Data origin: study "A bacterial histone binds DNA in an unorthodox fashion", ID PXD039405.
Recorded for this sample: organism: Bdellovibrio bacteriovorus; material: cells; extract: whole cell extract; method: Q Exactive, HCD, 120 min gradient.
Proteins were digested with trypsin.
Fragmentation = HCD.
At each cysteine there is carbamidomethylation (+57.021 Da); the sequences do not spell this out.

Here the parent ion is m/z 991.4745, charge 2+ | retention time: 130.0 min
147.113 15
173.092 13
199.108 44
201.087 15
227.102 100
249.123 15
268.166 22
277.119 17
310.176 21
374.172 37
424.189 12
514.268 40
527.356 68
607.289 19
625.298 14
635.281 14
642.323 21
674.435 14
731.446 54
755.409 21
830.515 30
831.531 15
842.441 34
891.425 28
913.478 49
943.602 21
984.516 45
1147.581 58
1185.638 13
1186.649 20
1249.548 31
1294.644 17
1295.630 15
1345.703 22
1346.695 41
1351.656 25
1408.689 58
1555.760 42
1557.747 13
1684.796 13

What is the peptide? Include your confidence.
AEPEFGGFYAASLQGFYK, 0.99

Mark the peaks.
147.113	y1
173.092	a2
199.108	int. EP-CO
201.087	b2
227.102	int. EP
249.123	int. EF-CO
277.119	int. EF
310.176	y2
374.172	int. PEF
514.268	y4
625.298	y5-NH3
635.281	int. PEFGGF
642.323	y5
755.409	y6
842.441	y7
891.425	y16(2+)
913.478	y8
984.516	y9
1147.581	y10
1294.644	y11
1351.656	y12
1408.689	y13
1555.760	y14
1684.796	y15

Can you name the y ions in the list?
y1, y2, y4, y5, y6, y7, y8, y9, y10, y11, y12, y13, y14, y15 and y16.

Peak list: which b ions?
b2.